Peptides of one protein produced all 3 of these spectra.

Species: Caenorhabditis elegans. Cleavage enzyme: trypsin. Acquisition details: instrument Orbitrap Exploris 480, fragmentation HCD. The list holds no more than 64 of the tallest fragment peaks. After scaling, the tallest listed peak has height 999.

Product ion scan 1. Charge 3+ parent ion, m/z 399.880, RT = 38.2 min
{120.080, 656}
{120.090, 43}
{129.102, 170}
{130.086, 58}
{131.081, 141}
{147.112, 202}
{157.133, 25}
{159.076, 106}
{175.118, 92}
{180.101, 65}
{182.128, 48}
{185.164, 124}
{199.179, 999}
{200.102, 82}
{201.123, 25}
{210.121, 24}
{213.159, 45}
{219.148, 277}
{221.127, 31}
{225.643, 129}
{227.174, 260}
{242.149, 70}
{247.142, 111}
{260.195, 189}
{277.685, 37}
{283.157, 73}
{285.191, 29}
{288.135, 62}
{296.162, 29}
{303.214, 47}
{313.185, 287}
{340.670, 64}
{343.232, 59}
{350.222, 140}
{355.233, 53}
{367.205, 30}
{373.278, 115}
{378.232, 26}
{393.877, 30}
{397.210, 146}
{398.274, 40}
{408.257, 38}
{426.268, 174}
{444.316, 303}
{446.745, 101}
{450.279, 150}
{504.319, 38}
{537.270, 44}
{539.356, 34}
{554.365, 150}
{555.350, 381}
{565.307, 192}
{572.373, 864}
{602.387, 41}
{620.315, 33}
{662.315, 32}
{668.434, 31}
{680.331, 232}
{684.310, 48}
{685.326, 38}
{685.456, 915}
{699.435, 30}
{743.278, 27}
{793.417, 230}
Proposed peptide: GTFVLDN(+0.98)FKR [firm, 99%]
Peak annotations: 120.080 = immonium F | 131.081 = a2 | 159.076 = b2 | 175.118 = y1 | 225.643 = y3^2 | 283.157 = y4^2 | 288.135 = b3-H2O | 303.214 = y2 | 340.670 = y5^2 | 393.877 = parent-H2O^3 | 397.210 = y6^2 | 446.745 = y7^2 | 450.279 = y3 | 565.307 = y4 | 680.331 = y5 | 793.417 = y6

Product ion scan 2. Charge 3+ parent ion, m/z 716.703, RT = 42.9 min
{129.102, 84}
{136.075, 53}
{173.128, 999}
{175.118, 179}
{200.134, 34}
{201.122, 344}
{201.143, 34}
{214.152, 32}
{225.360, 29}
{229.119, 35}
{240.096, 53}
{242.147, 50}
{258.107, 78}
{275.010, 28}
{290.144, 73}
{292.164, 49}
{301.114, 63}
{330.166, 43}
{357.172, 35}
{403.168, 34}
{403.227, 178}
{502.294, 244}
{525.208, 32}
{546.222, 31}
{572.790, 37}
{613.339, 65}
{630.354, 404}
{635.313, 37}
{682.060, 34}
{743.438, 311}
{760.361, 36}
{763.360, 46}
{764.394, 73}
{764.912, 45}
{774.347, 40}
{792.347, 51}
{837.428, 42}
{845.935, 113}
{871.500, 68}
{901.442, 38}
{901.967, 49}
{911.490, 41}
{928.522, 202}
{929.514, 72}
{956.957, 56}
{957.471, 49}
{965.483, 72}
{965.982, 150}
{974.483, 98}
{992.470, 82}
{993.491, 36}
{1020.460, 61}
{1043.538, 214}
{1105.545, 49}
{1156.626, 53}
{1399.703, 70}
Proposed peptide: TVEQYKNELN(+0.98)GQLQVLDR [firm, 99%]
Peak annotations: 136.075 = immonium Y | 173.128 = a2 | 175.118 = y1 | 201.122 = b2 | 214.152 = int(QL-CO) | 229.119 = int(VE) | 240.096 = int(EQ-H2O) | 242.147 = int(QL) | 258.107 = int(EQ) | 290.144 = y2 | 292.164 = int(YK) | 301.114 = int(N(+0.98)GQ) | 330.166 = b3 | 357.172 = int(VEQ) | 403.227 = y3 | 502.294 = y4 | 630.354 = y5 | 743.438 = y6 | 764.394 = y13^2 | 837.428 = y14-NH3^2 | 845.935 = y14^2 | 871.500 = y7 | 901.442 = y15-NH3^2 | 911.490 = y8-NH3 | 928.522 = y8 | 965.483 = y16-H2O^2 | 965.982 = y16-NH3^2 | 974.483 = y16^2 | 992.470 = b8 | 1043.538 = y9 | 1105.545 = b9 | 1156.626 = y10 | 1399.703 = y12

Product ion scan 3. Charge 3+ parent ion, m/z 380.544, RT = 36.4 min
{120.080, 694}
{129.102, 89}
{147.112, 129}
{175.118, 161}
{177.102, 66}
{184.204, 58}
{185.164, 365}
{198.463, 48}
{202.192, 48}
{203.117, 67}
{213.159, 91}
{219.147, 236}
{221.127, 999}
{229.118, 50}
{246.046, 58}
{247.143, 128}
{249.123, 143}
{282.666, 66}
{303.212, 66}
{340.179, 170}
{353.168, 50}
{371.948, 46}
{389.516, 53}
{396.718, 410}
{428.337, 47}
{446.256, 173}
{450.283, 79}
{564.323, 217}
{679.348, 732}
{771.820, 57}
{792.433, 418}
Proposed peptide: TFVLDNFKR [firm, 99%]
Peak annotations: 120.080 = immonium F | 175.118 = y1 | 185.164 = int(VL-CO) | 213.159 = int(VL) | 219.147 = int(FV-CO) | 221.127 = a2 | 229.118 = int(LD) | 247.143 = int(FV) | 249.123 = b2 | 282.666 = y4^2 | 303.212 = y2 | 340.179 = y5^2 | 396.718 = y6^2 | 446.256 = y7^2 | 450.283 = y3 | 564.323 = y4 | 679.348 = y5 | 792.433 = y6

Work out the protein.
Probable elongation factor 1-gamma (eef-1G, P54412).

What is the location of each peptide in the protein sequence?
TVEQYKNELNGQLQVLDR (105-122), GTFVLDNFKR (249-258), TFVLDNFKR (250-258).

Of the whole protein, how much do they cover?
28 of 398 amino acid residues (7%).